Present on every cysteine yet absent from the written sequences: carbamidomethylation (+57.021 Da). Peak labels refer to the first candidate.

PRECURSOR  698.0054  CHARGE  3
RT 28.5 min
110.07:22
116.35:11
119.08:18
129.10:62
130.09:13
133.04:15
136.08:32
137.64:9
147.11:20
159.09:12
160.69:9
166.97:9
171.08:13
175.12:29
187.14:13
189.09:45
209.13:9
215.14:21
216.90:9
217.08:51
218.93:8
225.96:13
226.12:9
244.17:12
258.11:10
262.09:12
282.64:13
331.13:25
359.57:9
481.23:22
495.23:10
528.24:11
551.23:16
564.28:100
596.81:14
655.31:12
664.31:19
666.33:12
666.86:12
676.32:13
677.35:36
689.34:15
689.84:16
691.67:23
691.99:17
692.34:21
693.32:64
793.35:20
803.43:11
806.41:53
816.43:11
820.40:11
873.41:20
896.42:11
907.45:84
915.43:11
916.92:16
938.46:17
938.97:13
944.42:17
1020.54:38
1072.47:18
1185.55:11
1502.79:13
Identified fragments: 175.12 = y1, 564.28 = y4, 282.64 = y4++, 693.32 = y5, 806.41 = y6, 907.45 = y7, 1020.54 = y8, 938.46 = y15++, 217.08 = b2, 331.13 = b3, 944.42 = b8, 1072.47 = b9, 1185.55 = b10, 189.09 = a2, 691.99 = prec-H2O+++, 692.34 = prec-NH3+++, 187.14 = internal-LT-CO, 215.14 = internal-LT, 226.12 = internal-PQ, 258.11 = internal-QE, 136.08 = imm Y
ID: SENMKPQEQLTLEPYER
Est. probability: 99%
Formula: C89H142N24O32S
Theoretical neutral mass: 2090.9943 Da
Mass error: +0.0 ppm
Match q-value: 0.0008
Termini: one end was not made by the enzyme
Order not fixed by the main ion series: S1-E2, M4-E8, P14-E16

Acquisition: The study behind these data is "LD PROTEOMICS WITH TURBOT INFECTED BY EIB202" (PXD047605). The biological material was derived from Scophthalmus maximus. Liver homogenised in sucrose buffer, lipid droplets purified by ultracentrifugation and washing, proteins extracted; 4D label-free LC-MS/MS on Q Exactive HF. Conditions of this sample: material: liver lipid droplets; time: 48 hours post-injection; treatment: PBS injection (control). The proteins had been digested by trypsin. Instrument: Q Exactive HF, HCD.